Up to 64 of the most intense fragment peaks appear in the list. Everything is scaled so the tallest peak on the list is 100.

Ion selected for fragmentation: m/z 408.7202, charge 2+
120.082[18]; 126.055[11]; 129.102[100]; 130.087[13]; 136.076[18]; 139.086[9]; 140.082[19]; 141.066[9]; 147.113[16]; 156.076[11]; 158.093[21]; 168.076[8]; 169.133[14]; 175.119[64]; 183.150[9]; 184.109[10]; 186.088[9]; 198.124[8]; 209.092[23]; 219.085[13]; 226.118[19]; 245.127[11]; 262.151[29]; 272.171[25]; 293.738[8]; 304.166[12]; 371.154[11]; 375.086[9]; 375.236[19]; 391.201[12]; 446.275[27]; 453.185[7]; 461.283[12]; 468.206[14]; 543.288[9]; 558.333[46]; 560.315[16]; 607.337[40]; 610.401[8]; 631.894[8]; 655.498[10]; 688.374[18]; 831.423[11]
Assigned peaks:
175.119  y1
262.151  y2
375.236  y3
446.275  y4
560.315  y5
688.374  y7
186.088  b2
245.127  y2-NH3
543.288  y5-NH3
168.076  b2-H2O
158.093  a2
Top candidate: QGANALSR (99%)
Mass error: +1.1 ppm
Intensity explained: 29%
Bonds covered: 7 of 7
Neutral mass: 815.426 Da

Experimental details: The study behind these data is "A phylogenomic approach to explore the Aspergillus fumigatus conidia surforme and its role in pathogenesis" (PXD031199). Conditions of this sample: material: conidial surface peptides (trypsin shaving); medium: potato dextrose agar. Digest: trypsin. The instrument used was Q Exactive HF.